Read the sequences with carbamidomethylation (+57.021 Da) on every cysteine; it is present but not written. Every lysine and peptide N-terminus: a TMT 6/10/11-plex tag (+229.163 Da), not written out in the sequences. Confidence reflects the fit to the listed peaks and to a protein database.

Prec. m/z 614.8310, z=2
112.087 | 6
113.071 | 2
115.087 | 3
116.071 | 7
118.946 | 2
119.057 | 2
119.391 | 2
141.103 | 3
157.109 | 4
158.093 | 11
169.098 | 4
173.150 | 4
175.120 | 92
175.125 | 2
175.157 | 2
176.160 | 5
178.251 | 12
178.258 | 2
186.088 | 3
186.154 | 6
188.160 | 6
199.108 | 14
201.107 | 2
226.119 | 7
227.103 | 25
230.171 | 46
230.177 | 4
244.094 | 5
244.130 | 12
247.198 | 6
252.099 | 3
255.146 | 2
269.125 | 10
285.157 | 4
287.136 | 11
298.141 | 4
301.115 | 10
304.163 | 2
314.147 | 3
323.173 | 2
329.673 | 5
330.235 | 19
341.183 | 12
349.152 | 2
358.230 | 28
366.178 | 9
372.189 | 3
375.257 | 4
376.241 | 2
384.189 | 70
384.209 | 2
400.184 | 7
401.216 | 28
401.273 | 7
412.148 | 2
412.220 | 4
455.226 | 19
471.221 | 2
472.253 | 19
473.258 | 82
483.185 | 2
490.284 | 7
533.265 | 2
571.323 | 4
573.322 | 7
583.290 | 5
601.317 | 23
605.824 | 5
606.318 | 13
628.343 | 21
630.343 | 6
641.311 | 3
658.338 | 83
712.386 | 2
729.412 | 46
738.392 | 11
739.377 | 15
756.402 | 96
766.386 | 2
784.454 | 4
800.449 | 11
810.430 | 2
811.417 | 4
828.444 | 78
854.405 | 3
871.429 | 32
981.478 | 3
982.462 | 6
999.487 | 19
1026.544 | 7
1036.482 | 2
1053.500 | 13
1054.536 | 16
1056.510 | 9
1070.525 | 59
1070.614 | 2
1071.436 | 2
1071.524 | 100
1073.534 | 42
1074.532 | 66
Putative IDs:
- QDQGVAPER [0.99]
PTMs: only the fixed ones; Elemental formula: C48[13C]4H86N15[15N]O18; Precursor error: +5.2 ppm; Matched intensity: 63%; Taxon: Desulfitobacterium hafniense; Order not shown by the fragments: none
Matched peaks: 112.087: R-NH3 immonium; 141.103: int AP-CO; 157.109: y(1)-H2O; 158.093: y(1)-NH3; 169.098: int AP; 175.120: y(1); 186.088: int QG; 199.108: int PE-CO; 227.103: int PE; 230.171: whole tag; 244.094: int DQ; 285.157: int QGV; 287.136: y(2)-NH3; 298.141: int APE; 301.115: int DQG; 304.163: y(2); 330.235: a(1); 358.230: b(1); 384.189: y(3)-NH3; 400.184: int DQGV; 401.216: y(3); 455.226: y(4)-NH3; 472.253: y(4); 473.258: b(2); 571.323: y(5); 573.322: a(3); 601.317: b(3); 605.824: precursor-H2O(2+); 606.318: precursor-NH3(2+); 628.343: y(6); 630.343: a(4); 641.311: b(4)-NH3; 658.338: b(4); 738.392: y(7)-H2O; 739.377: y(7)-NH3; 756.402: y(7); 800.449: a(6); 810.430: b(6)-H2O; 811.417: b(6)-NH3; 828.444: b(6); 854.405: y(8)-NH3; 871.429: y(8); 1026.544: a(8); 1054.536: b(8)

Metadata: Sample species: Desulfitobacterium hafniense DCB-2. The sample: strain: DCB-2; material: cells; extract: OFF-Gel peptide fraction; fraction: 01. The enzyme used for digestion was trypsin. Setup: Orbitrap Fusion Lumos, HCD.